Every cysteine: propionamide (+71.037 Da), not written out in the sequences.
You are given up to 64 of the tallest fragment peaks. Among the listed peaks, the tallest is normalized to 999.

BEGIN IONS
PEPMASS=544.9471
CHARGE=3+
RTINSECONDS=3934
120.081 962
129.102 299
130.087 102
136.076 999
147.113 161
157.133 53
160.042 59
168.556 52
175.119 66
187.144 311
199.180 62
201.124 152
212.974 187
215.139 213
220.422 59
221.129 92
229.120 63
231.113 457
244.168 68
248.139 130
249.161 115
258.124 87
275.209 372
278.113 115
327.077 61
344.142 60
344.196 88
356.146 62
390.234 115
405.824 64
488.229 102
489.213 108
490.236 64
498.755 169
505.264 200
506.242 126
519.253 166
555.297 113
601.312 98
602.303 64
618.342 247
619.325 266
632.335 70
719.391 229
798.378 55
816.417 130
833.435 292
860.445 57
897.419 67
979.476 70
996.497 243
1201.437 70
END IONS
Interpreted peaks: 147.113 = y1, 275.209 = y2, 390.234 = y3, 505.264 = y4, 618.342 = y5, 719.391 = y6, 833.435 = y7, 996.497 = y8, 498.755 = y8++, 555.297 = y9++, 129.102 = y1-H2O, 130.087 = y1-NH3, 488.229 = y4-NH3, 601.312 = y5-NH3, 816.417 = y7-NH3, 979.476 = y8-NH3, 490.236 = y8-NH3++, 258.124 = b2-H2O, 506.242 = b4-H2O, 619.325 = b5-H2O, 897.419 = b7-NH3, 248.139 = a2, 187.144 = int. TL-CO, 201.124 = int. LD-CO, 215.139 = int. TL, 229.120 = int. LD, 278.113 = int. YN, 344.142 = int. LDD, 120.081 = Imm-F, 136.076 = Imm-Y
Peptide candidates:
#1 QFFTLYNTLDDKK, probability 0.99
Calculated monoisotopic mass: 1631.8195 Da
Error: -0.0 ppm
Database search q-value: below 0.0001
Source protein: Coiled-coil domain-containing protein 93 (CCDC93, A0AAA9RRF6)
Residues: 577-589
Organism: Bos taurus
Neutral mass: 1631.819 Da
Order not fixed by the main ion series: Q1-T4

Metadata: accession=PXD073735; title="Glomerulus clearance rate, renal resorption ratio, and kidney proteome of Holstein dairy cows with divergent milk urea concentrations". Source species: Bos taurus. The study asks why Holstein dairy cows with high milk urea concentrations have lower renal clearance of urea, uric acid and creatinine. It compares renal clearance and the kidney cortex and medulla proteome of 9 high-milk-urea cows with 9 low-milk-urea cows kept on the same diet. Sample details: strain: German Holstein; material: kidney cortex and medulla; medium: total mixed ration, 15% crude protein. Protein digestion was performed with trypsin. The instrument in this experiment was Q Exactive HF.